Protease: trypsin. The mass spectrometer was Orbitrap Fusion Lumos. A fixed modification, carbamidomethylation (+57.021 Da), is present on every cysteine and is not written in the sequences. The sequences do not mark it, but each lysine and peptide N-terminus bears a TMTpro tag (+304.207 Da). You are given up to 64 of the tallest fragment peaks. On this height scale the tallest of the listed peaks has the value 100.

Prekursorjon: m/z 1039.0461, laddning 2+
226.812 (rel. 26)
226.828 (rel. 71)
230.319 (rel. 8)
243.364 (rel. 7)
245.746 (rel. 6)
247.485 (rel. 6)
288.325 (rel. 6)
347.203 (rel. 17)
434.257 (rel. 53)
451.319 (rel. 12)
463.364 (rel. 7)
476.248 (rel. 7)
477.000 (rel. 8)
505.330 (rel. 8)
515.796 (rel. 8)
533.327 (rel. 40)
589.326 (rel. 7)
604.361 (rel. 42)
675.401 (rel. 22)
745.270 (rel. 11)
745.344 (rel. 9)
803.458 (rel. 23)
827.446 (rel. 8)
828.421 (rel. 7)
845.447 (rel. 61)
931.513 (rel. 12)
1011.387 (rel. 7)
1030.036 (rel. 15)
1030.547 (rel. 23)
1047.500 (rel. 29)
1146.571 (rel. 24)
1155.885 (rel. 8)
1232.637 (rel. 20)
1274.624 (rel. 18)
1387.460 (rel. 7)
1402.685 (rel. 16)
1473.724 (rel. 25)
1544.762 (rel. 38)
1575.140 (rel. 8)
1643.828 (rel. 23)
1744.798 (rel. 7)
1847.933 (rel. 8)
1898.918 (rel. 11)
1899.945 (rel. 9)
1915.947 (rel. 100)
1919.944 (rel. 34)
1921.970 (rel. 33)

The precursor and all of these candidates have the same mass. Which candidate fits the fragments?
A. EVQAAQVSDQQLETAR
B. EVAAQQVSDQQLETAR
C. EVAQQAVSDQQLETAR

The answer is EVAAQQVSDQQLETAR, option B. b and y ions that find a matching peak: 14 for A, 18 for B and 14 for C.

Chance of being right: 99%
Peak annotations: 347.20 -> y3; 476.25 -> y4; 589.33 -> y5; 845.45 -> y7; 1047.50 -> y9; 1146.57 -> y10; 1274.62 -> y11; 1402.69 -> y12; 1473.72 -> y13; 1544.76 -> y14; 1643.83 -> y15; 434.26 -> b1; 533.33 -> b2; 604.36 -> b3; 675.40 -> b4; 803.46 -> b5; 931.51 -> b6; 1232.64 -> b9; 827.45 -> y7-H2O; 828.42 -> y7-NH3; 505.33 -> a2; 1030.04 -> precursor-H2O++